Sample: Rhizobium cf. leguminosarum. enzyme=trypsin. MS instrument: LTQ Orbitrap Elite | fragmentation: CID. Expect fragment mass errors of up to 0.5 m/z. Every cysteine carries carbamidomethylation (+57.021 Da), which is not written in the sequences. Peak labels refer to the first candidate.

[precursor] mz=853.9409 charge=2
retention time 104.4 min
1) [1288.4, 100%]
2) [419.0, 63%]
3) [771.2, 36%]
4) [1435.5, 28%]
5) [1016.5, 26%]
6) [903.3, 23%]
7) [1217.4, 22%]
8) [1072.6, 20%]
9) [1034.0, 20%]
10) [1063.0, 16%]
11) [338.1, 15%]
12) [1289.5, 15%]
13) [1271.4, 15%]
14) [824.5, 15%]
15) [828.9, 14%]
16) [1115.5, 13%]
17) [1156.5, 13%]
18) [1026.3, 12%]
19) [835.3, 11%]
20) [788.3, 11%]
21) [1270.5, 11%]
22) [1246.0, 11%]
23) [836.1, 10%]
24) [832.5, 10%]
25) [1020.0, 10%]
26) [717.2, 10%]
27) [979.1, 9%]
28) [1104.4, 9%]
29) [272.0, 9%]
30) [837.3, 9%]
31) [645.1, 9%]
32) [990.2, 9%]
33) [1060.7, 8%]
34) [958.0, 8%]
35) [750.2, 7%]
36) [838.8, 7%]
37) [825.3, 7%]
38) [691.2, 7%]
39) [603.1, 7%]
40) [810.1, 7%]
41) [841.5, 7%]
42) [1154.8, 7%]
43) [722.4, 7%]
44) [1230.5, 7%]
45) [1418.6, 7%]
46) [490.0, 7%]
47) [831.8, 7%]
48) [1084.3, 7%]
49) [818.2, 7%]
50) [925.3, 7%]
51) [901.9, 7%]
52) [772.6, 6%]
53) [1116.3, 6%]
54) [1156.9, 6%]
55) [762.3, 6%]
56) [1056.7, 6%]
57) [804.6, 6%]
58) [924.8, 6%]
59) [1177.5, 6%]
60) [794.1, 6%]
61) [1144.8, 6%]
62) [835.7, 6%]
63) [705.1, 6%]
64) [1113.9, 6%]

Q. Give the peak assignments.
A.
272.0: y2
419.0: y3
490.0: y4
603.1: y5
717.2: y6
788.3: y7
903.3: y8
1016.5: y9
1115.5: y10
691.2: b6
990.2: b9
1104.4: b10
1217.4: b11
1288.4: b12
1435.5: b13
771.2: y7-NH3
1270.5: b12-H2O
1271.4: b12-NH3
1418.6: b13-NH3
1116.3: y10 13C
1289.5: b12 13C

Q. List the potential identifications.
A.
1. EISDFVLDANLAFPR [99%]

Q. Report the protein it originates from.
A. Alpha/beta hydrolase family protein (DLJ82_7521, A0A2Z4YRK9, Rhizobium leguminosarum), residues 22 to 36.

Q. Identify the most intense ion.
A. The annotation at m/z 1288.4 is b12, which stands for the first 12 residues (EISDFVLDANLA), charge 1+.

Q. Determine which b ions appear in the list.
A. b6, b9, b10, b11, b12 and b13.